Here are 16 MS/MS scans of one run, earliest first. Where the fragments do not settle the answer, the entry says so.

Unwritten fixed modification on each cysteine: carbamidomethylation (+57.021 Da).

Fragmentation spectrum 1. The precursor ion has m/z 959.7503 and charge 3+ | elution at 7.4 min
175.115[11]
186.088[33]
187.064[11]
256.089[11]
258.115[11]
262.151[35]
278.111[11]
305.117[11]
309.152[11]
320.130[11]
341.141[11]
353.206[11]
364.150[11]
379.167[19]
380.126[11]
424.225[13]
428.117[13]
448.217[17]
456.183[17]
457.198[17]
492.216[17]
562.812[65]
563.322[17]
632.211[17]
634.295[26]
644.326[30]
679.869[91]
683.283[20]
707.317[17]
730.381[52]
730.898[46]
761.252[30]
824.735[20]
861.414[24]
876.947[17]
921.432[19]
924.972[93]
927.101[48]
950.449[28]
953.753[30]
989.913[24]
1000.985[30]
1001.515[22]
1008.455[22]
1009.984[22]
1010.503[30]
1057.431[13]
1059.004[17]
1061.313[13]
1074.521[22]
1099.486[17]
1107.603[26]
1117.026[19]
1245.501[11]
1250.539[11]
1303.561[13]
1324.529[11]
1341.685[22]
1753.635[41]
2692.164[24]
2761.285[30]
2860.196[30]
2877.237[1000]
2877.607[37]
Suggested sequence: NASDDEETS(+79.97)PYETPHPNIRPVGESR
Probability: 0.85
Not ruled out: NASDDEET(+79.97)SPYETPHPNIRPVGESR, 0.05
The doubt is over which residue is modified.
Peak labels, assuming the first: 2877.24 is prec, 924.97 is y16++, 679.87 is y12++, 562.81 is y10++, 730.38 is y13++, 927.10 is prec-H3PO4+++, 1753.64 is b15, 262.15 is y2, 186.09 is b2, 953.75 is prec-H2O+++, 761.25 is b7, 644.33 is y6, 1107.60 is y10-NH3, 2692.16 is y23, 1008.46 is y17++, 1074.52 is y19-H3PO4++, 1341.69 is y12-NH3, 448.22 is y4, 632.21 is b6, 1059.00 is y18++, 256.09 is b3-NH3

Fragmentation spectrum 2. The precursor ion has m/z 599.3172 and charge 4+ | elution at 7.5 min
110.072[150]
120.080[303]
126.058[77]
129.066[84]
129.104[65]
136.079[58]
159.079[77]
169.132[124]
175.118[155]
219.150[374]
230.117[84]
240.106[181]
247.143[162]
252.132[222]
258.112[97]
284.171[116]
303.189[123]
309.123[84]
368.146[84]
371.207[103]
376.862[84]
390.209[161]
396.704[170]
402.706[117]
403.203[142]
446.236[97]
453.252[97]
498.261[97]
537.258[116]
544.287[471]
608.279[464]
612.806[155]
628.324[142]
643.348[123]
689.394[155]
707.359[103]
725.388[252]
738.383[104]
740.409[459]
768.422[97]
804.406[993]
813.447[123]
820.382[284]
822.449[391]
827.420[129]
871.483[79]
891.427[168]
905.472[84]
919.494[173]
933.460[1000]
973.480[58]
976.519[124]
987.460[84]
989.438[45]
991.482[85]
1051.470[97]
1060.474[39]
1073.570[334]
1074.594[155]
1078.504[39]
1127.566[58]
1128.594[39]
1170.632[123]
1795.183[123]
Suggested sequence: RGRSS(+79.97)PVLPPPPPGPPPPAAQNK
Probability: 0.75
Not ruled out: RGRS(+79.97)SPVLPPPPPGPPPPAAQNK, 0.15
The doubt is over which residue is modified.
Peak labels, assuming the first: 933.46 is b8, 822.45 is y8, 1073.57 is y11, 820.38 is b7, 725.39 is y7, 252.13 is internal-PPG, 919.49 is y9, 612.81 is b11++, 689.39 is b14-H3PO4++, 976.52 is y10, 1170.63 is y12, 738.38 is b14++, 446.24 is internal-PPPPG, 905.47 is a8, 1127.57 is b10

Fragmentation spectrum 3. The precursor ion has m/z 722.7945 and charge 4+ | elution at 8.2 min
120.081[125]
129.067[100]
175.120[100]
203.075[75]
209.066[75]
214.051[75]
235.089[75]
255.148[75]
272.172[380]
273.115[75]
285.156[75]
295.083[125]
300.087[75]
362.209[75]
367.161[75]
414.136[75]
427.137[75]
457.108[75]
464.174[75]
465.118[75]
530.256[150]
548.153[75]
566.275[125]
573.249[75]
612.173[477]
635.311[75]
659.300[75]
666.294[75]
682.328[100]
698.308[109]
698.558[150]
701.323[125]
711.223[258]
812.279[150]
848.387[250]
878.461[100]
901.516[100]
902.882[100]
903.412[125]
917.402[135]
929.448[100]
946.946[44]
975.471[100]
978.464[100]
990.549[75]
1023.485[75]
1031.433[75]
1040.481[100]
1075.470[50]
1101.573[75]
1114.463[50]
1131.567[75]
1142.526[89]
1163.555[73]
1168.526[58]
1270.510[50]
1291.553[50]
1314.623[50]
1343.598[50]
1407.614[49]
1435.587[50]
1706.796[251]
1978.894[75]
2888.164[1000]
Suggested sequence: M(+15.99)M(+15.99)DSDVTSGQGAFDRKDS(+79.97)FGNEEPR
Probability: 0.90
Peak labels: 2888.16 is prec, 612.17 is b5, 272.17 is y2, 711.22 is b6, 1706.80 is y15-H3PO4, 848.39 is y7, 530.26 is y4, 698.56 is prec-H3PO4++++ M+1, 812.28 is b7, 917.40 is y8-H3PO4, 120.08 is Imm-F, 295.08 is b2, 701.32 is y6, 698.31 is prec-H3PO4++++, 175.12 is y1, 902.88 is y15++, 1040.48 is y19-H3PO4++, 255.15 is y2-NH3, 1978.89 is y18-H3PO4

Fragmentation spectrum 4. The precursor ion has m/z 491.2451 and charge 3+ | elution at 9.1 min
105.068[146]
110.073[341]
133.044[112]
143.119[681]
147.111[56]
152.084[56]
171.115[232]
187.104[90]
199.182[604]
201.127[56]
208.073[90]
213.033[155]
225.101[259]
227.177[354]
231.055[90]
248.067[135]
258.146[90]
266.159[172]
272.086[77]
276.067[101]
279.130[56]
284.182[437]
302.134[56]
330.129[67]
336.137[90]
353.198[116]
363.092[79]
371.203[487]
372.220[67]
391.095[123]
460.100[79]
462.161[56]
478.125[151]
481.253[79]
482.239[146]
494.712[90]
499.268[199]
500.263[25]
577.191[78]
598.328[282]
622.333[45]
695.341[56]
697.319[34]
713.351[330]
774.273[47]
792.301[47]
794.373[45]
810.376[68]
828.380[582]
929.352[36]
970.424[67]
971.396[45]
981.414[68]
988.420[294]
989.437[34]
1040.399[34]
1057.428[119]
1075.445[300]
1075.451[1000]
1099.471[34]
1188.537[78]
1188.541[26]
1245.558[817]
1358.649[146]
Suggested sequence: LLGISCDDVQSHK
Probability: 0.99
Peak labels: 1245.56 is y11, 199.18 is a2, 828.38 is y7, 371.20 is y3, 227.18 is b2, 110.07 is Imm-H, 713.35 is y6, 1075.45 is y9, 988.42 is y8, 598.33 is y5, 499.27 is y4, 266.16 is y2-H2O, 478.13 is internal-SCDD, 482.24 is y4-NH3, 1358.65 is y12, 391.10 is internal-CDD, 1057.43 is y9-H2O, 353.20 is y3-H2O, 133.04 is Imm-C(cam), 276.07 is internal-CD, 258.15 is internal-GIS, 494.71 is y8++, 481.25 is y4-H2O, 1188.54 is y10, 810.38 is y7-H2O, 330.13 is internal-DDV, 147.11 is y1, 695.34 is y6-H2O, 971.40 is y8-NH3, 1188.54 is b11

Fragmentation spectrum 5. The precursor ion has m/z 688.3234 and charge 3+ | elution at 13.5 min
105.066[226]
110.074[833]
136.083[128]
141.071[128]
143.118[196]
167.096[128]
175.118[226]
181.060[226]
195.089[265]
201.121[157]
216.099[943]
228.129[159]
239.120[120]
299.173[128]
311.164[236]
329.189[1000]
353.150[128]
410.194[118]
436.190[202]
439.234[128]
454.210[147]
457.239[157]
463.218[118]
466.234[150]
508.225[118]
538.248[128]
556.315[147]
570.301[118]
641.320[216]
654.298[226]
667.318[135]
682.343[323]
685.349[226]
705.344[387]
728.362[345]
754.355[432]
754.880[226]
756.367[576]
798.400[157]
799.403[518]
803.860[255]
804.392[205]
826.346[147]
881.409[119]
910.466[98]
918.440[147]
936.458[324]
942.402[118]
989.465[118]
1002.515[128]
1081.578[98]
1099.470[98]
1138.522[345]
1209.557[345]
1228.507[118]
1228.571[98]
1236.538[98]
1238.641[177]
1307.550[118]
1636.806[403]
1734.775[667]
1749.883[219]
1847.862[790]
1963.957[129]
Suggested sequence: SQLGAVSLASDHASATAS(+79.97)PGR
Probability: 0.65
Not ruled out: SQLGAVSLASDHASAT(+79.97)ASPGR, 0.30
The doubt is over which residue is modified.
Peak labels, assuming the first: 329.19 is y3, 216.10 is b2, 110.07 is Imm-H, 1847.86 is y19, 1734.78 is b18, 799.40 is y9-H3PO4, 1636.81 is b18-H3PO4, 705.34 is y15-H3PO4++, 728.36 is y8-H3PO4, 1138.52 is y12-H3PO4, 1209.56 is y13-H3PO4, 936.46 is y10-H3PO4, 803.86 is y16++, 175.12 is y1, 754.88 is y16-H3PO4++, 1749.88 is y19-H3PO4, 457.24 is b5, 556.32 is b6, 826.35 is y8, 299.17 is internal-QLG, 439.23 is b5-H2O, 570.30 is y6-H3PO4, 1307.55 is y13

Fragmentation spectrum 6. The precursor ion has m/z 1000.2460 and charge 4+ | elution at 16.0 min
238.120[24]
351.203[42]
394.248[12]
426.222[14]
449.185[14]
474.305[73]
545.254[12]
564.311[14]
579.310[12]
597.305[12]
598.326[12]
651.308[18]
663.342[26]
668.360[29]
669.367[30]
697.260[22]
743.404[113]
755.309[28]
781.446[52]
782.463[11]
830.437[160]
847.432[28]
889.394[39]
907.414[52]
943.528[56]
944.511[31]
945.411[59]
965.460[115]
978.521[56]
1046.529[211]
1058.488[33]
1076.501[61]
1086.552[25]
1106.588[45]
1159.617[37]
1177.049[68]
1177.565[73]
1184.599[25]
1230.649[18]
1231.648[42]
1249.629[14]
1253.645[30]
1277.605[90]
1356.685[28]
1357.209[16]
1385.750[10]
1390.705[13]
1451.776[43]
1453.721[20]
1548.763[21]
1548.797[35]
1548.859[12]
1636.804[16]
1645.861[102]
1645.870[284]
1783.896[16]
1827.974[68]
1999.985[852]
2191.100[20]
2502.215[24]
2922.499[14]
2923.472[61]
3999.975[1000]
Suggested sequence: LPAS(+79.97)PSGATTIPNPISSHPYFHPPPTFYISPGDVSLR
Probability: 0.85
Peak labels: 830.44 is y8, 743.40 is y7, 1645.86 is y15, 474.31 is y4, 1177.05 is b22++, 1076.50 is b11, 945.41 is b10-H2O, 978.52 is b11-H3PO4, 943.53 is y9, 1106.59 is y10, 1451.78 is y13, 351.20 is b4-H3PO4, 1548.80 is y14, 1058.49 is b11-H2O, 1253.65 is y11, 663.34 is b8-H3PO4, 1086.55 is y19-H2O++, 2922.50 is y26, 449.19 is b4, 545.25 is internal-HPYF

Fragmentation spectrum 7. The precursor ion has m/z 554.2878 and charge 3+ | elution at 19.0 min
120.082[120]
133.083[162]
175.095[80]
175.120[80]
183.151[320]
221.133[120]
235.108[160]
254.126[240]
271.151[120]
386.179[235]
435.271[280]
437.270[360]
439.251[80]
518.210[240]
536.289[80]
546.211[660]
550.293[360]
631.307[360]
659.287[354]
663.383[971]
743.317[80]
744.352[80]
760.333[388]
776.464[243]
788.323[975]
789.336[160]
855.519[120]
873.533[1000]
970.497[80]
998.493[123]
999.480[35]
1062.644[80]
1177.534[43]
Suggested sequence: NRDCLEPLLDFLR
Probability: 0.99
Peak labels: 873.53 is y7, 788.32 is b6, 663.38 is y5, 546.21 is b4, 437.27 is y7++, 550.29 is y4, 659.29 is b5, 435.27 is y3, 776.46 is y6, 254.13 is b2-NH3, 386.18 is b3, 120.08 is Imm-F, 271.15 is b2, 855.52 is y7-H2O, 175.12 is y1

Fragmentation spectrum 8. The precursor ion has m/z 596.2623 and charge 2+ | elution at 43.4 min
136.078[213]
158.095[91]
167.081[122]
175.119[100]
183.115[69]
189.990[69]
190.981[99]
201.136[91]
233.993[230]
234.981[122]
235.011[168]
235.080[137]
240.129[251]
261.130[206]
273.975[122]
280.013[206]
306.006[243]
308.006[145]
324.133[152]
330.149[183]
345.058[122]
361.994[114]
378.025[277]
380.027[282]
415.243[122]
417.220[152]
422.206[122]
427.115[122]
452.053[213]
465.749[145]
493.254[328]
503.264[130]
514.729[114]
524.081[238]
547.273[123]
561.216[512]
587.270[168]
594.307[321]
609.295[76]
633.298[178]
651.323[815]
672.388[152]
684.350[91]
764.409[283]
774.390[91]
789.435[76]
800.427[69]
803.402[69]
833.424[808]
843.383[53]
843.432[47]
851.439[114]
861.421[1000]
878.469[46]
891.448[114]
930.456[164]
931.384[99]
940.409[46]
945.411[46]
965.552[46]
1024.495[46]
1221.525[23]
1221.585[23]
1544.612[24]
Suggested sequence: YPS(+79.97)LGTGGGFR
Probability: 0.99
Peak labels: 651.32 is y7, 833.42 is y9-H3PO4, 493.25 is y5, 594.31 is y6, 764.41 is y8, 136.08 is Imm-Y, 330.15 is b3-H3PO4, 417.22 is y9-H3PO4++, 465.75 is y10-H3PO4++, 547.27 is prec-H3PO4++, 514.73 is y10++, 175.12 is y1, 158.10 is y1-NH3

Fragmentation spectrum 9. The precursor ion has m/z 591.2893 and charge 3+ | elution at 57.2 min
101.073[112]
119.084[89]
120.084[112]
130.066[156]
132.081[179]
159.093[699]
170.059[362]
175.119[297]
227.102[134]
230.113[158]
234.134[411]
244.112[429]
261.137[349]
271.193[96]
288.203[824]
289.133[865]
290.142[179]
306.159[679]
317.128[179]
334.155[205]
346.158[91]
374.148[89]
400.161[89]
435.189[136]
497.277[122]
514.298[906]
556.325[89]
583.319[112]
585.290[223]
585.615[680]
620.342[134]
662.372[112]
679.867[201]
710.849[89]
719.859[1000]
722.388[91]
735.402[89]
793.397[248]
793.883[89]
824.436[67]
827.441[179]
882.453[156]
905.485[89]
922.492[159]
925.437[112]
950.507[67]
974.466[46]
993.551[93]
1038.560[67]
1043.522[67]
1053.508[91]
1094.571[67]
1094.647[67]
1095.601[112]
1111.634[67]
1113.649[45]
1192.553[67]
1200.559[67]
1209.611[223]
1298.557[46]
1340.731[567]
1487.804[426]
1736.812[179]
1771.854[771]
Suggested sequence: WFTQTASLRS(+79.97)PEIR
Probability: 0.90
Peak labels: 719.86 is y12++, 514.30 is y4, 288.20 is y2, 1771.85 is prec, 159.09 is Imm-W, 585.62 is prec-NH3+++, 306.16 is a2, 1340.73 is y12-H3PO4, 1487.80 is y13-H3PO4, 175.12 is y1, 793.40 is y13++, 585.29 is prec-H2O+++, 1209.61 is y10, 334.16 is b2, 230.11 is internal-TQ, 227.10 is internal-PE, 620.34 is y11-H3PO4++, 497.28 is y4-NH3, 583.32 is y5-H3PO4, 710.85 is y12-H2O++, 1111.63 is y10-H3PO4

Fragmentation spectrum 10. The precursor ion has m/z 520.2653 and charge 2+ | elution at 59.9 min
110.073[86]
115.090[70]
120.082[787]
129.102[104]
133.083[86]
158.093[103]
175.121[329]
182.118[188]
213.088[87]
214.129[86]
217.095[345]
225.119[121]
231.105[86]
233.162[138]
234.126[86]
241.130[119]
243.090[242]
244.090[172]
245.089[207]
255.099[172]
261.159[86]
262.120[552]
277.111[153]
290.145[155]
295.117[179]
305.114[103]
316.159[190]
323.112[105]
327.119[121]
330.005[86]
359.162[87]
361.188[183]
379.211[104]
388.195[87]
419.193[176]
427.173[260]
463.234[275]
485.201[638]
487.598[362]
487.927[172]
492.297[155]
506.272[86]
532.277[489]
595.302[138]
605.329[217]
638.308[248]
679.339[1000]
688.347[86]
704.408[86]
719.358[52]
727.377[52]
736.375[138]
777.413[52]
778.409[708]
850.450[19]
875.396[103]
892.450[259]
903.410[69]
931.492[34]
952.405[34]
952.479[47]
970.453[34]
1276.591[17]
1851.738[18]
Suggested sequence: FNVFLEDR
Probability: 0.99
Peak labels: 679.34 is y5, 120.08 is Imm-F, 778.41 is y6, 262.12 is b2, 532.28 is y4, 175.12 is y1, 892.45 is y7, 245.09 is b2-NH3, 361.19 is b3, 419.19 is y3, 290.15 is y2, 158.09 is y1-NH3, 234.13 is a2, 261.16 is internal-FL

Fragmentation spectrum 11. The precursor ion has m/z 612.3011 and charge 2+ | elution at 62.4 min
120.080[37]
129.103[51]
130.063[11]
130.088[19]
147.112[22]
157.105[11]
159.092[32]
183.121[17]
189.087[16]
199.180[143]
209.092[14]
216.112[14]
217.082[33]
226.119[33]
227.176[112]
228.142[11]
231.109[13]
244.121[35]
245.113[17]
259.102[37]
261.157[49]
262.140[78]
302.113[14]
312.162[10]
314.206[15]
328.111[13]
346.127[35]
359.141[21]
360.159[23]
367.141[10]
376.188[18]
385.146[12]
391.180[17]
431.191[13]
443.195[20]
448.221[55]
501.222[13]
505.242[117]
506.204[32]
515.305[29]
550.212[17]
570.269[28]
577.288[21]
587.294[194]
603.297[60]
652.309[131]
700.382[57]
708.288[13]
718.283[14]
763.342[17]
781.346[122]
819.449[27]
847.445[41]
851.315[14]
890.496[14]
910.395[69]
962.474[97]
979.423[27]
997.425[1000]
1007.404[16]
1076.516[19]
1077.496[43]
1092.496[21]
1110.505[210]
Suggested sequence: ILSEEFGWDK
Probability: 0.99
Peak labels: 997.43 is y8, 1110.51 is y9, 199.18 is a2, 652.31 is y5, 781.35 is y6, 505.24 is y4, 227.18 is b2, 962.47 is b8, 262.14 is y2, 910.40 is y7, 603.30 is prec-H2O++, 448.22 is y3, 129.10 is y1-H2O, 1077.50 is b9, 120.08 is Imm-F, 346.13 is internal-SEE, 217.08 is internal-SE, 159.09 is Imm-W, 506.20 is internal-FGWD, 979.42 is y8-H2O, 147.11 is y1, 1092.50 is y9-H2O, 130.09 is y1-NH3, 763.34 is y6-H2O, 245.11 is y2-NH3, 391.18 is y6++, 189.09 is internal-SE-CO, 314.21 is b3, 302.11 is internal-WD, 431.19 is y3-NH3, 328.11 is internal-SEE-H2O
Probable co-eluting peptide: RAPFDLFDNK [z=2] - 261.16 is y2, 587.29 is b5, 700.38 is b6, 847.45 is b7, 1076.52 is b9

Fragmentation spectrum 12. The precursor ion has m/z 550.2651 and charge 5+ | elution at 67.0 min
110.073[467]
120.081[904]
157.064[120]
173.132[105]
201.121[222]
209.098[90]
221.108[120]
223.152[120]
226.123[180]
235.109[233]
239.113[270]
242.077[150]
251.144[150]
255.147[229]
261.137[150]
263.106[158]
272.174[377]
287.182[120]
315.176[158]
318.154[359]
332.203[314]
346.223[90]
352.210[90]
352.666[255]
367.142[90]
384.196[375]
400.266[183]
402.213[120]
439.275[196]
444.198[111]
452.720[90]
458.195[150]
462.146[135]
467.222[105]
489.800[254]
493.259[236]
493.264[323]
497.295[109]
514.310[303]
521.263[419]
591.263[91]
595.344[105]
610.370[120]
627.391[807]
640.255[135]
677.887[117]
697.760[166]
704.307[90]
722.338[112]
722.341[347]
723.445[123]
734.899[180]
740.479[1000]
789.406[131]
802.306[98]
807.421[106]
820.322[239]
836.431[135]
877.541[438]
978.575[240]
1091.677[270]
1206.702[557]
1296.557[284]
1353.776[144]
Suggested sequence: RSAS(+79.97)HNSLSGSDDFDLTHLLNKPR
Probability: 0.80
Not ruled out: RS(+79.97)ASHNSLSGSDDFDLTHLLNKPR, 0.20
The doubt is over which residue is modified.
Peak labels, assuming the first: 740.48 is y6, 120.08 is Imm-F, 627.39 is y5, 1206.70 is y10, 110.07 is Imm-H, 877.54 is y7, 521.26 is b5-H3PO4, 272.17 is y2, 384.20 is b4-H3PO4, 318.15 is b6-H3PO4++, 514.31 is y4, 1296.56 is b13-H3PO4, 1091.68 is y9, 239.11 is internal-TH, 489.80 is y8++, 978.58 is y8, 820.32 is b7, 255.15 is y2-NH3, 439.28 is y7++, 400.27 is y3, 734.90 is y12++, 697.76 is b13++, 315.18 is b3, 458.20 is b8-H2O++, 261.14 is b5-H3PO4++, 1353.78 is y11, 640.26 is b12++, 723.45 is y6-NH3, 287.18 is a3, 610.37 is y5-NH3, 722.34 is b7-H3PO4, 467.22 is internal-DLTH, 595.34 is y10-NH3++, 802.31 is b7-H2O, 591.26 is b12-H3PO4++, 367.14 is b6++

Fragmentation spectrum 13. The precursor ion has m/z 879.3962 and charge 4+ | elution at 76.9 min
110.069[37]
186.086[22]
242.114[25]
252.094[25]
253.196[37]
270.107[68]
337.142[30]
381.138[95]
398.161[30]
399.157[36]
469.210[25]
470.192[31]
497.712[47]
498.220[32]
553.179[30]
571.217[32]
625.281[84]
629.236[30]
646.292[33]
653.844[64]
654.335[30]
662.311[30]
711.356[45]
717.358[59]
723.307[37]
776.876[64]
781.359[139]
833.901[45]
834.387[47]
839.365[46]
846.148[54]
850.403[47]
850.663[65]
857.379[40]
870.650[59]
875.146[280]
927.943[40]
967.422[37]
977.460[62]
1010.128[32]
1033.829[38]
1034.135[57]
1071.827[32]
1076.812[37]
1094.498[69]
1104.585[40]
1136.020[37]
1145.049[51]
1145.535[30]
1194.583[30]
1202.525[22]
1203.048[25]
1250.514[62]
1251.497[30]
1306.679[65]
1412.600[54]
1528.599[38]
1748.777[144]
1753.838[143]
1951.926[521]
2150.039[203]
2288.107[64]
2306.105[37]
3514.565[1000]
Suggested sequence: QGTEADTATHVSS(+79.97)PTPTSNMDNAGSYAEAVLRR
Probability: 0.50
Not ruled out: QGTEADTATHVS(+79.97)SPTPTSNMDNAGSYAEAVLRR, 0.10; QGTEADTAT(+79.97)HVSSPTPTSNMDNAGSYAEAVLRR, 0.10; QGTEADTATHVSSPT(+79.97)PTSNMDNAGSYAEAVLRR, 0.05
The doubt is over which residue is modified.
Peak labels, assuming the first: 3514.57 is prec, 1951.93 is y18, 875.15 is prec-NH3++++, 2150.04 is y20, 1753.84 is y16, 270.11 is b3-NH3, 1306.68 is y12, 653.84 is y12++, 776.88 is y14++, 717.36 is y20+++, 497.71 is b10-H2O++, 711.36 is y13++, 833.90 is y15++, 1104.59 is y10-NH3, 857.38 is b9-H2O, 927.94 is y17++, 110.07 is Imm-H, 1076.81 is y30+++, 2306.11 is y22-H3PO4, 399.16 is b4-NH3, 1010.13 is y28+++, 470.19 is b5-NH3, 398.16 is b4-H2O, 469.21 is b5-H2O, 1202.53 is y22++, 186.09 is b2

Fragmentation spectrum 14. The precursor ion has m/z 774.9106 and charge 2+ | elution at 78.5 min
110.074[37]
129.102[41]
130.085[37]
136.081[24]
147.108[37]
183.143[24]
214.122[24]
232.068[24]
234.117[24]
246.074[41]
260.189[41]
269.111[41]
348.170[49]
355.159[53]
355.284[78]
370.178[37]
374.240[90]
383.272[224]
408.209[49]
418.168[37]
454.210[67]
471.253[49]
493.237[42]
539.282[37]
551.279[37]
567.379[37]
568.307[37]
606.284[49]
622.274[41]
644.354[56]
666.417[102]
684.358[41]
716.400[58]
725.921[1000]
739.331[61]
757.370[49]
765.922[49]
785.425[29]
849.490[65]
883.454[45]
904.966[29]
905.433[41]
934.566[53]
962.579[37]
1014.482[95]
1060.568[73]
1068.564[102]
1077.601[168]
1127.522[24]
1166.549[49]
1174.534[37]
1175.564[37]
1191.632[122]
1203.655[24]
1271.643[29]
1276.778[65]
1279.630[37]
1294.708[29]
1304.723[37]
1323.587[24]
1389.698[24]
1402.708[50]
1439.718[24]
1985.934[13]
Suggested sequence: RLIPSVS(+79.97)NIDNLK
Probability: 0.70
Not ruled out: RLIPS(+79.97)VSNIDNLK, 0.25
The doubt is over which residue is modified.
Peak labels, assuming the first: 725.92 is prec-H3PO4++, 383.27 is b3, 1077.60 is b10-H3PO4, 1191.63 is b11-H3PO4, 666.42 is b6, 1068.56 is y10-H3PO4, 374.24 is y3, 355.28 is a3, 1060.57 is b9, 849.49 is b8-H3PO4, 716.40 is y6, 1402.71 is b12, 408.21 is b7-H2O++, 471.25 is y4-H2O, 1166.55 is y10, 129.10 is y1-H2O, 1304.72 is b12-H3PO4, 1175.56 is b10, 130.09 is y1-NH3, 962.58 is b9-H3PO4, 1279.63 is y11, 785.43 is y7-H3PO4

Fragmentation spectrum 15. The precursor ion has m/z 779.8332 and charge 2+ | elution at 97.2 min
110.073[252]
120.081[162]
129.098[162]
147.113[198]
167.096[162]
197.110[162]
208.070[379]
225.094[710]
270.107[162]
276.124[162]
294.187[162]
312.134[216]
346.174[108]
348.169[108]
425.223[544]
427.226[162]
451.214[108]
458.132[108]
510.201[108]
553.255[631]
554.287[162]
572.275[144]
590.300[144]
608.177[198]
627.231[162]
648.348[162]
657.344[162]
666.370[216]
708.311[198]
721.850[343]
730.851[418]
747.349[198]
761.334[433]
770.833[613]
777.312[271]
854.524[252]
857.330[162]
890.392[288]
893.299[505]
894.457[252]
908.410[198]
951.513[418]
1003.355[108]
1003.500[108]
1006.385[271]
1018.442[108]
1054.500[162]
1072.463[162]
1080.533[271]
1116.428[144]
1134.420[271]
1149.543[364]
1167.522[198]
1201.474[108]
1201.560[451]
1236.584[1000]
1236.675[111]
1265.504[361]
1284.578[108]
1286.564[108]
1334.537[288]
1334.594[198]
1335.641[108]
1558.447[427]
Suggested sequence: SHSS(+79.97)EGDLLQMFK
Probability: 0.90
Not ruled out: SHS(+79.97)SEGDLLQMFK, 0.05
The doubt is over which residue is modified.
Peak labels, assuming the first: 1236.58 is y11-H3PO4, 225.09 is b2, 770.83 is prec-H2O++, 425.22 is y3, 893.30 is b8, 730.85 is prec-H3PO4++, 951.51 is y8, 1149.54 is y10-H3PO4, 1265.50 is b11, 1006.39 is b9, 1080.53 is y9, 110.07 is Imm-H, 312.13 is b3, 666.37 is y5, 147.11 is y1, 608.18 is b5, 908.41 is b9-H3PO4, 1167.52 is b11-H3PO4, 1334.59 is y11, 120.08 is Imm-F, 294.19 is y2, 1116.43 is b10-H2O, 510.20 is b5-H3PO4

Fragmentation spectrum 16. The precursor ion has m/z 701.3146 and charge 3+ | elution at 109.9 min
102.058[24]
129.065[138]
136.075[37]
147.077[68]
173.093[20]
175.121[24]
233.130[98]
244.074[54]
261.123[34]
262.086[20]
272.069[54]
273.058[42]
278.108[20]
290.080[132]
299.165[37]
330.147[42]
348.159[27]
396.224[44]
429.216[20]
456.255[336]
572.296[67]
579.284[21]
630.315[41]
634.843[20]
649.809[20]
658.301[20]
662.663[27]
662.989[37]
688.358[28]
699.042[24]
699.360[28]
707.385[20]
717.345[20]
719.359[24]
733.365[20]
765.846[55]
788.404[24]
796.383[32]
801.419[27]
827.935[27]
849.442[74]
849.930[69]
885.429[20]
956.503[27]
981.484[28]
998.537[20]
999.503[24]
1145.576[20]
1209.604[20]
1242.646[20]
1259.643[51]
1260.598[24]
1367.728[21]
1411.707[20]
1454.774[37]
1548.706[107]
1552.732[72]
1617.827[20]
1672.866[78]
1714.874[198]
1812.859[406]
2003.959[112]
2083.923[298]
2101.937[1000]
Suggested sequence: ECPYSVGGRPGRYS(+79.97)PPSR
Probability: 0.85
Not ruled out: ECPYS(+79.97)VGGRPGRYSPPSR, 0.05
The doubt is over which residue is modified.
Peak labels, assuming the first: 2101.94 is prec, 1812.86 is y16, 456.26 is y4, 1714.87 is y16-H3PO4, 290.08 is b2, 1548.71 is b14-H3PO4, 1552.73 is y14, 272.07 is b2-H2O, 136.08 is Imm-Y, 1454.77 is y14-H3PO4, 175.12 is y1, 1367.73 is y13-H3PO4, 1617.83 is y15-H3PO4, 262.09 is a2, 634.84 is y12-H3PO4++, 649.81 is b12-H2O++, 658.30 is y17+++, 733.37 is y13++

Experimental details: Recorded for this sample: organism: Hordeum vulgare; strain: Golden Promise; material: embryo; extract: phosphopeptide enrichment (HAMMOC, titania). Digested with trypsin. Which instrument? TripleTOF 5600.